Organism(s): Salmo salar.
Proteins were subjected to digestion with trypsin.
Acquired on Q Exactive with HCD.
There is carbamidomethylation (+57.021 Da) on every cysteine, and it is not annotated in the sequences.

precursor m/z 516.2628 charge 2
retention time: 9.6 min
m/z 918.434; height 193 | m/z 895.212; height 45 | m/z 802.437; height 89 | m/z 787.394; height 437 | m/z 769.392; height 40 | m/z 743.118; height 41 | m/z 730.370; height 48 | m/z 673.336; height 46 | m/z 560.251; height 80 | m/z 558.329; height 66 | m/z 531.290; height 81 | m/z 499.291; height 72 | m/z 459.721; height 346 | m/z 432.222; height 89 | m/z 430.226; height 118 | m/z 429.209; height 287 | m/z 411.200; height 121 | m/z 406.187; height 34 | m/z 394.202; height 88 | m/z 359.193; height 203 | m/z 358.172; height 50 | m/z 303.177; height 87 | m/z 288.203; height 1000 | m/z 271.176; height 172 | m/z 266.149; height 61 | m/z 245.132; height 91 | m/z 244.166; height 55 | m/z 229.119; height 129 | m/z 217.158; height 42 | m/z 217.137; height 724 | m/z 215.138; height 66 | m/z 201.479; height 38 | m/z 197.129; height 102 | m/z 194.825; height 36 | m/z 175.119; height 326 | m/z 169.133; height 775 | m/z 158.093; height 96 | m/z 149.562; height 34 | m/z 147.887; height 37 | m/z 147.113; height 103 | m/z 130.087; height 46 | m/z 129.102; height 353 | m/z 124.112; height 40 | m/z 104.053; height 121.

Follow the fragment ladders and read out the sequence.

The precursor sits at m/z 516.2628 with charge 2+, so the neutral mass is 1030.511 Da.

y-ion series, C-terminus onward, starting at 19.018 (water plus a proton):
y1 147.113: +128.095 = K
y3 359.193: +212.080 = maybe D + P; order not shown
y4 430.226: +71.033 = A
y5 558.329: +128.103 = K
y7 730.370: +172.041 = maybe D + G; order not shown
y8 787.394: +57.024 = G
y9 918.434: +131.040 = M
Remaining mass between the last y ion and MH+: 113.08 = L/I

Series: b; read from: N-terminus; start: a proton (1.007):
b2 245.132: +244.125 = maybe F + P, or L/I + M; order not shown
b? 673.336: +428.204 = a stretch that the mass alone does not identify
(MH+ - H2O) less the final b ion: 340.17 = a stretch that the mass alone does not identify

Together the steps give LMG<gap 172.041>KA<gap 212.080>K, with each open stretch written as its mass. L = Leu or Ile.

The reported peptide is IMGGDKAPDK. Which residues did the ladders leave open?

GD accounts for the 172.041 gap (calc. 172.048).
PD accounts for the 212.080 gap (calc. 212.080).
Whole peptide: calculated 1030.512 Da, measured 1030.511.

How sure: confident
Fragment ions:
147.113  y1
359.193  y3
430.226  y4
558.329  y5
730.370  y7
787.394  y8
394.202  y8^2
918.434  y9
459.721  y9^2
245.132  b2
673.336  b7
129.102  y1-H2O
130.087  y1-NH3
769.392  y8-H2O
217.137  a2
358.172  internal GGDK
104.053  imm. M